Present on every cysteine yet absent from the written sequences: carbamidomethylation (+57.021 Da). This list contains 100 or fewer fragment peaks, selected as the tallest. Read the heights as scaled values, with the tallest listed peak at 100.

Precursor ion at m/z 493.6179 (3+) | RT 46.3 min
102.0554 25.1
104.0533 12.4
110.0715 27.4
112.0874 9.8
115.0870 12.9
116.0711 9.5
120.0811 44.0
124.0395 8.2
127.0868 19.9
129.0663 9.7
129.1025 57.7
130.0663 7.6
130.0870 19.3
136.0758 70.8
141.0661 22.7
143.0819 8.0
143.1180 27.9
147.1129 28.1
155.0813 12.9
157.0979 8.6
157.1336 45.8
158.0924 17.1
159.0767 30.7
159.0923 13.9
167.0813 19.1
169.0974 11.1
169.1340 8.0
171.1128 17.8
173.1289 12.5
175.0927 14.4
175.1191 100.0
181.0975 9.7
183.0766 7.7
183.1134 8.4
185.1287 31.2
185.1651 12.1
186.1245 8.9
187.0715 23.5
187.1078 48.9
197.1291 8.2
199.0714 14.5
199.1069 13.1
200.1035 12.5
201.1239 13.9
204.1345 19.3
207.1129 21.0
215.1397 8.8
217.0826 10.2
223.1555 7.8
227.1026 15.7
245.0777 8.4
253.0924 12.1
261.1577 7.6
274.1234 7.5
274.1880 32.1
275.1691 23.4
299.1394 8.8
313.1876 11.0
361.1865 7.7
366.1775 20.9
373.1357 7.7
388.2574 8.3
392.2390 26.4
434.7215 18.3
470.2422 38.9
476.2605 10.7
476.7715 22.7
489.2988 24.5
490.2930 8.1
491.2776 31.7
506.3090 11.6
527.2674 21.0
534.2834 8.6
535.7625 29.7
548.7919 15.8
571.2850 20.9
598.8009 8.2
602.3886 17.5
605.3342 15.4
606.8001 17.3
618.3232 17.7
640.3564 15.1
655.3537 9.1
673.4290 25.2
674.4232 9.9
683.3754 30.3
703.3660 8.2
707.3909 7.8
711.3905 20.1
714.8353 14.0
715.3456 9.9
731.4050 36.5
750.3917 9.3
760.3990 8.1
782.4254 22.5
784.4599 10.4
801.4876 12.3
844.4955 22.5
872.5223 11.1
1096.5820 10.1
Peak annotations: {"175.1191": "y1+", "731.4050": "y6+", "491.2776": "y8++", "683.3754": "y12++", "143.1180": "a2+", "110.0715": "H immonium", "102.0554": "E immonium", "844.4955": "y7+", "366.1775": "IDH internal", "171.1128": "b2+", "618.3232": "y5+", "158.0924": "y1-NH3+", "548.7919": "y9++", "605.3342": "y10++", "1096.5820": "y9+", "112.0874": "R-NH3 immonium", "181.0975": "y3++", "361.1865": "y3+"}
Proposed sequence: LGVIDHLLEKADR
Confidence: 99%
Other candidates: nothing close
Modified residues: none
Theoretical neutral mass: 1477.8253 Da
Error: +4.5 ppm
Cleavages seen: 10 of 12
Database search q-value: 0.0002
Measured neutral mass: 1477.832 Da
Residues the ladder does not order: E9-K10, A11-D12
Likely co-fragmented peptide: DVQDEIAALSHQR (3+), giving y4+ 527.2674, y5+ 640.3564, y6+ 711.3905, y7+ 782.4254

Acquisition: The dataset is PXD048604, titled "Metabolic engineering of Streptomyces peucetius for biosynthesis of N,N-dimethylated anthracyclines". The material is from Streptomyces peucetius subsp. caesius. Proteolysis: trypsin. The mass spectrometer used was Q Exactive HF, with HCD as the fragmentation method.